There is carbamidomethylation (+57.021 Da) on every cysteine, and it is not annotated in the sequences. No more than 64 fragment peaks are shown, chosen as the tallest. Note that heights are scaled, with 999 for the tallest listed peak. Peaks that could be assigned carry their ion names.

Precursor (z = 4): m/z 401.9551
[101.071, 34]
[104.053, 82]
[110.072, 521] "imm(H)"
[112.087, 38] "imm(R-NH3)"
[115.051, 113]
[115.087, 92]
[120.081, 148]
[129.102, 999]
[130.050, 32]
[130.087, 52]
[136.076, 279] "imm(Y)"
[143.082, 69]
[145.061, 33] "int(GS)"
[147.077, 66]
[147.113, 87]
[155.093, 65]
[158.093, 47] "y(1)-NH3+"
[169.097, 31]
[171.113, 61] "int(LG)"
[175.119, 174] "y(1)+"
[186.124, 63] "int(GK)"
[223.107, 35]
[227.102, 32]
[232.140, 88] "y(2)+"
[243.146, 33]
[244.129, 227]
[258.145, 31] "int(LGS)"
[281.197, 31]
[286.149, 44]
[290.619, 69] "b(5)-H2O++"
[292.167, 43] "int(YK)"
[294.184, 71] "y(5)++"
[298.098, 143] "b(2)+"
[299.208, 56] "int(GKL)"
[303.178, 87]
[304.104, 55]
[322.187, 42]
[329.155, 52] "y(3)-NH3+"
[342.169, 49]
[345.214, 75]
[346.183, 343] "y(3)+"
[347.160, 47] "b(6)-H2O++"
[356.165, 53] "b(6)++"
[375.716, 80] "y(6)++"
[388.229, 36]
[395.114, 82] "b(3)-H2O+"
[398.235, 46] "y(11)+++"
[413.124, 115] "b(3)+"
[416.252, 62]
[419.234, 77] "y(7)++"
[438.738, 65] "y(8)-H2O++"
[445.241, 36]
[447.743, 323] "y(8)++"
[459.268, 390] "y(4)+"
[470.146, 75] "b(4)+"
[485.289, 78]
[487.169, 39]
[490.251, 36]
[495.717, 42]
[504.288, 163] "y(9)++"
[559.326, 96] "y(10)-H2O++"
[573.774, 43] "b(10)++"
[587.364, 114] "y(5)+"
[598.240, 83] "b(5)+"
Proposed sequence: HCN(+0.98)GKLGSYKINGR
Confidence: 99%
Mods: deamidation on N3 | Calculated monoisotopic mass: 1603.7889 Da | From protein: Egl nine homolog 1 (EGLN1, Q9GZT9) | Position in protein: 282-295 | Protein's organism: Homo sapiens

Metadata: Taxon: Homo sapiens. The sample: strain: HEK293T; medium: DMEM with 10% fetal calf serum and 2 mM glutamine; method: Q Exactive, HCD, label-free. Enzymatic digestion was performed using trypsin. Fragmented by HCD.